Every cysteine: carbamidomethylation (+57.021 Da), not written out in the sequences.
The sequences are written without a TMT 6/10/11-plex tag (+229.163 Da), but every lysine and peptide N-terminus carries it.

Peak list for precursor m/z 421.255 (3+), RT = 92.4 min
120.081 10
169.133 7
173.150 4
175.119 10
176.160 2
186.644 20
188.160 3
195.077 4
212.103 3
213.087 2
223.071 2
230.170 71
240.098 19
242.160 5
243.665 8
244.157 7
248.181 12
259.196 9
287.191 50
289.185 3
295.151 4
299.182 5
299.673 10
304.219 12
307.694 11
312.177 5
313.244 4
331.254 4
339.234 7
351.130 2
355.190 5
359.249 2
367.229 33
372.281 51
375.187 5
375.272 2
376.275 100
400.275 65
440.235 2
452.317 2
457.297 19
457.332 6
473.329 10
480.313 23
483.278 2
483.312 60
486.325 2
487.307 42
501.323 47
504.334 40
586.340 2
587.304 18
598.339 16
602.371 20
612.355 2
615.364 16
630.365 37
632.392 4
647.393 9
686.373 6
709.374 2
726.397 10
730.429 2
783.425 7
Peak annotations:
- 376.28: y(1) +K
- 504.33: y(2) +Q
- 632.39: y(3) +Q
- 287.19: b(1) +G
- 400.28: b(2) +I
- 501.32: b(3) +T
- 630.37: b(4) +E
- 359.25: y(1)-17
- 486.33: y(2)-18
- 487.31: y(2)-17
- 244.16: y(2)-17^2
- 615.36: y(3)-17
- 483.31: b(3)-18
- 612.36: b(4)-18
- 259.20: a(1)
- 372.28: a(2)
- 473.33: a(3)
- 602.37: a(4)
- 230.17: tag ion
Call: GITEQQK
Chance of being right: 98%
Other candidates: none found
Modified residues: only the fixed ones | Species: Homo sapiens | Precursor neutral mass: 1260.743 Da | Order taken from the database: none
Likely co-fragmented peptide: HLPVFQHR [z=3] - y(1) 175.12, y(2) 312.18, y(3) 440.24, b(2) 480.31, y(4) 587.30, y(5) 686.37, y(6) 783.43

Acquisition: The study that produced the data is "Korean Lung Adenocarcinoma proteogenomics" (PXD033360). Source species: Homo sapiens. Proteolysis was carried out with trypsin. The fragmentation method was HCD, and the measurements were made on Q Exactive.